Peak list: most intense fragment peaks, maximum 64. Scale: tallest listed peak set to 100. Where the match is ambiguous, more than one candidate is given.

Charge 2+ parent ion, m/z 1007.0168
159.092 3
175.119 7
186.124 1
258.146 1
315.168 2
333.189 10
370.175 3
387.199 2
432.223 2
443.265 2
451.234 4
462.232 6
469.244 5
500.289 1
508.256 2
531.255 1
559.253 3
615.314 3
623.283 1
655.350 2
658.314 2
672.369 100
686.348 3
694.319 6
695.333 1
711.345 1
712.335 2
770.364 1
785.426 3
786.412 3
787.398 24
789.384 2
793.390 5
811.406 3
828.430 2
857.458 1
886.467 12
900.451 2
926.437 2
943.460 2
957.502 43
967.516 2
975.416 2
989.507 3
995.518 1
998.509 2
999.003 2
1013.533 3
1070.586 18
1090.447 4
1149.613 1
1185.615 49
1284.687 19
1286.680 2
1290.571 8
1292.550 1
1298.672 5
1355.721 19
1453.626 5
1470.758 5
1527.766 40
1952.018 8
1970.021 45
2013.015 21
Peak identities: 175.119 is y1, 258.146 is b3, 315.168 is b4, 333.189 is y3, 387.199 is GTGK(carb) internal, 462.232 is y4, 469.244 is b5-NH3, 655.350 is y6-NH3, 658.314 is b7, 672.369 is y6, 711.345 is b8-H2O, 712.335 is b8-NH3, 770.364 is y7-NH3, 787.398 is y7, 811.406 is b9-NH3, 828.430 is b9, 886.467 is y8, 943.460 is b10, 957.502 is y9, 998.509 is precursor-NH3²⁺, 999.003 is precursor-NH3²⁺ M+1, 1070.586 is y10, 1185.615 is y11, 1284.687 is y12, 1355.721 is y13, 1470.758 is y14, 1527.766 is y15
Peptide: VGTGK(carb)GDAVDIAVDPIEGTR (confidence 90%)
PTMs: carbamylation on K5
Theoretical neutral mass: 2012.0174 Da
Error: +0.8 ppm
Matched intensity: 70%
Backbone bonds with an ion: 15 of 19
Neutral mass: 2012.019 Da
Stretches of unproven order: V1-T3, P15-I16, G18-T19

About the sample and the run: Taxon: Enterobacter cloacae. Sample conditions: strain: ATCC 23355; material: cell lysate; extract: streptavidin enrichment of click-labelled proteins. Protease for the digest: trypsin. For these measurements the instrument was Q Exactive Plus. Charge deconvolution was applied to those fragments whose charge was readable.